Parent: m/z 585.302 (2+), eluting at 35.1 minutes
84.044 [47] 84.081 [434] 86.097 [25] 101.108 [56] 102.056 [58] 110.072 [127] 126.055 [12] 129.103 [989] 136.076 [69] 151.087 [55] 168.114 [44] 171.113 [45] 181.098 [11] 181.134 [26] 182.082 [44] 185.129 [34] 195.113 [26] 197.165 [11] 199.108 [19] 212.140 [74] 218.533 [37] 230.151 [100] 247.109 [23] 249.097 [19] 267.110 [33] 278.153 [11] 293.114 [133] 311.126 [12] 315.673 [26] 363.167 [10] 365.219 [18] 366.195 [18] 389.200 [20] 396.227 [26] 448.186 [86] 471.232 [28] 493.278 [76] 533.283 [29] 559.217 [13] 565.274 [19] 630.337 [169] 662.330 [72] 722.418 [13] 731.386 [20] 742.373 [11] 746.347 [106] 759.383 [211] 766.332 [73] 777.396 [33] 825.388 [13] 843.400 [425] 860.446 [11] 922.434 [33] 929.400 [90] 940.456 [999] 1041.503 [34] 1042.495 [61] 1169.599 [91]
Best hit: KTPPGLQHEY
Reliability: 0.99
Formula: C53H80N14O16; Cleavages seen: 7 of 9; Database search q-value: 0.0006; Protein: Nucleoporin p58/p45 (NUP58, Q9BVL2); Measured neutral mass: 1168.589 Da; Stretches of unproven order: G5-Q7
Peaks accounted for: 182.08 = y1 +Y, 311.13 = y2 +E, 448.19 = y3 +H, 746.35 = y6 +GLQ, 843.40 = y7 +P, 940.46 = y8 +P, 1041.50 = y9 +T, 230.15 = b2 +KT, 722.42 = b7, 293.11 = y2-H2O, 559.22 = y4-NH3, 825.39 = y7-H2O, 922.43 = y8-H2O, 212.14 = b2-H2O, 101.11 = a1, 1169.60 = precursor, 171.11 = int. GL, 181.10 = int. TP-H2O, 195.11 = int. PP, 199.11 = int. TP, 249.10 = int. HE-H2O, 267.11 = int. HE, 365.22 = int. PPGL, 396.23 = int. PGLQ, 493.28 = int. PPGLQ, 533.28 = int. PGLQH, 630.34 = int. PPGLQH, 662.33 = int. PGLQHE, 84.04 = imm E-H2O, 84.08 = imm K-NH3, 86.10 = imm L/I, 102.06 = imm E, 110.07 = imm H, 136.08 = imm Y

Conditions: The specimen is from Homo sapiens. Tissue or cell lysis in CHAPS buffer, MHC I immunoprecipitation with W6/32 antibody beads, acid elution, C18 stage-tip peptide isolation; nanoLC-MS/MS on Orbitrap (Q Exactive HF / HF-X), positive mode, data-dependent acquisition. The peptides were analyzed without enzymatic digestion.